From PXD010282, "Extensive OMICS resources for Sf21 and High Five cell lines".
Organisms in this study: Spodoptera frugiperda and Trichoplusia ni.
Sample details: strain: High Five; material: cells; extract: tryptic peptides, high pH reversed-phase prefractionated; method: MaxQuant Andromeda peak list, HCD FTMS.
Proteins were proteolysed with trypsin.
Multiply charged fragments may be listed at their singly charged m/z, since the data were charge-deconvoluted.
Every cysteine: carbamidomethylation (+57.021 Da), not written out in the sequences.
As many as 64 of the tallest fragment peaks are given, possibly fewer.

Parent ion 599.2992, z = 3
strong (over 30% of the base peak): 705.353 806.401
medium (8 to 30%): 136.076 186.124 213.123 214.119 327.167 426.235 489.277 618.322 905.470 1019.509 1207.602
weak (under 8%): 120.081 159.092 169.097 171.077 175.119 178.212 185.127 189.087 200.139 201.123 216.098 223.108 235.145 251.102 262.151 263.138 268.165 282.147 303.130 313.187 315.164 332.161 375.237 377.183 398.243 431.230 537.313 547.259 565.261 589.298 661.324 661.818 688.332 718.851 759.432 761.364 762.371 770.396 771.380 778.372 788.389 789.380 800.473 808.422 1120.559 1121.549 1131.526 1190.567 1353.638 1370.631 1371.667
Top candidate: [+42.0106]-AVNVYSTNVTSENLSR
Chance of being right: 99%
Alternative assignments: none
Modified residues: acetylation on the N-terminus
Chemical formula: C75H122N22O29
Theoretical neutral mass: 1794.8748 Da
Mass error: +0.5 ppm
Neutral mass: 1794.876 Da
Peak labels: 136.08 -> immonium Y, 171.08 -> int ST-H2O, 175.12 -> y1, 185.13 -> a2, 186.12 -> int VN-CO, 189.09 -> int ST, 201.12 -> int VT, 213.12 -> b2, 214.12 -> int VN, 216.10 -> int TN, 223.11 -> int YS-CO, 235.15 -> int VY-CO, 251.10 -> int YS, 262.15 -> y2, 263.14 -> int VY, 303.13 -> int STN, 313.19 -> int VNV, 315.16 -> int TNV, 327.17 -> b3, 375.24 -> y3, 377.18 -> int NVY, 398.24 -> a4, 426.24 -> b4, 489.28 -> y4, 589.30 -> b5, 618.32 -> y5, 688.33 -> y6-NH3, 705.35 -> y6, 788.39 -> y7-H2O, 789.38 -> y7-NH3, 806.40 -> y7, 905.47 -> y8, 1019.51 -> y9, 1120.56 -> y10, 1190.57 -> y11-NH3, 1207.60 -> y11, 1353.64 -> y12-NH3